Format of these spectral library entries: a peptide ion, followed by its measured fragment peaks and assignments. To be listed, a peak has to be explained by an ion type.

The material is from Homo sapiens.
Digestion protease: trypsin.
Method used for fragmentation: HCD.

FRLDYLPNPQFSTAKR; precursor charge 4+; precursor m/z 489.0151
112.087 7 Imm-R-NH3
120.081 43 Imm-F
136.076 40 Imm-Y
158.092 9 y1-NH3
175.119 51 y1
184.108 12 int(PN-CO)
198.124 7 int(PQ-CO)
212.103 33 int(PN)
226.118 26 int(PQ)
287.150 18 b2-NH3
304.178 8 b2
410.717 6 y7-NH3++
467.757 23 y8++
475.299 7 y4
532.288 100 b4
562.331 17 y5
667.357 11 a5
692.376 5 y6-NH3
695.350 50 b5
709.398 36 y6
780.439 15 a6
808.433 16 b6
820.430 6 y7-NH3
837.454 15 y7
934.509 33 y8
Conf.: firm